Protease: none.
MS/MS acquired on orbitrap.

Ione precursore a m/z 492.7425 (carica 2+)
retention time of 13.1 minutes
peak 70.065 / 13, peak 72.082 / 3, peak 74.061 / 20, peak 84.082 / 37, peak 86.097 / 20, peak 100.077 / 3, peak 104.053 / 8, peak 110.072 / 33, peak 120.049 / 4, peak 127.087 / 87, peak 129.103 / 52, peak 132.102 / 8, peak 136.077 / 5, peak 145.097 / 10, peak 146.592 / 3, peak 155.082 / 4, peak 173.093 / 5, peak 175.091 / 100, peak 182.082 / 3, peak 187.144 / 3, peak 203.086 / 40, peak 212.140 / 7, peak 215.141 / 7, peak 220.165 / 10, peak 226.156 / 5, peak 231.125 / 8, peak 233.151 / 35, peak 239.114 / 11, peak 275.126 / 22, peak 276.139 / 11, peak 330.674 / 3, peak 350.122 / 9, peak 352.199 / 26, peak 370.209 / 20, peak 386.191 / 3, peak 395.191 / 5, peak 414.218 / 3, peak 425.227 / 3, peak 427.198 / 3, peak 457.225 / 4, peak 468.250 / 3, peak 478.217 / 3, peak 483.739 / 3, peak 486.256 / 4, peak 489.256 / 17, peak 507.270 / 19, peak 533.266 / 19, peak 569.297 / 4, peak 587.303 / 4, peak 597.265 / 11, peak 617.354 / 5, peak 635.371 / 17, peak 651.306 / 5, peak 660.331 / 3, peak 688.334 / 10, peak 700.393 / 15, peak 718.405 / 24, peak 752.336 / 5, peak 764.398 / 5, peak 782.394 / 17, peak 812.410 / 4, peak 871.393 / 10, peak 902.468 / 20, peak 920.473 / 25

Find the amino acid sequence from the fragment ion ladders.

The neutral mass calculated from the precursor m/z 492.7425 and charge 2+ is 983.470 Da.

y ladder as read from the C-terminus, with water plus a proton (19.018) as the base:
y1 132.102: +113.084 = L/I
y2 233.151: +101.049 = T
y3 370.209: +137.058 = H
y4 507.270: +137.061 = H
y5 635.371: +128.101 = K
y6 782.394: +147.023 = M(+15.99)
Last y ion to MH+: 202.08 = a gap that fits A + M, or C + V, or T + T (order open)

b-ion ladder, read starting at the N-terminus, from a single proton (1.007):
b2 203.086: +202.079 = a gap that fits A + M, or C + V, or D + S, or T + T (order open)
b3 350.122: +147.036 = M(+15.99)
b4 478.217: +128.095 = K
b6 752.336: +274.119 = maybe H + H
Gap from the last b ion to MH+ - H2O: 214.13 = a gap that fits L/I + T (order open)

Result: (202.079 Da)M[+15.9949]KHHTL, incomplete where a mass is shown. Mass does not tell L from I, so L stands for either.

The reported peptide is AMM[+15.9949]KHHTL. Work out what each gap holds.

202.079: AM, 202.078 by calculation
Whole peptide: calculated 983.468 Da, measured 983.470.

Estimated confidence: 0.99
Identified fragments:
- 132.102: y1+
- 233.151: y2+
- 370.209: y3+
- 507.270: y4+
- 635.371: y5+
- 782.394: y6+
- 457.225: y7++
- 203.086: b2+
- 350.122: b3+
- 478.217: b4+
- 752.336: b6+
- 427.198: b7++
- 215.141: y2-H2O+
- 352.199: y3-H2O+
- 489.256: y4-H2O+
- 617.354: y5-H2O+
- 718.405: y6-CH4SO+
- 764.398: y6-H2O+
- 425.227: y7-CH4SO++
- 414.218: b4-CH4SO+
- 597.265: b5-H2O+
- 688.334: b6-CH4SO+
- 175.091: a2+
- 483.739: p-H2O++
- 239.114: internal-HT
- 275.126: internal-HH
- 276.139: internal-M[+15.9949]K
- 74.061: Imm-T
- 84.082: Imm-K-NH3
- 86.097: Imm-L/I
- 104.053: Imm-M
- 110.072: Imm-H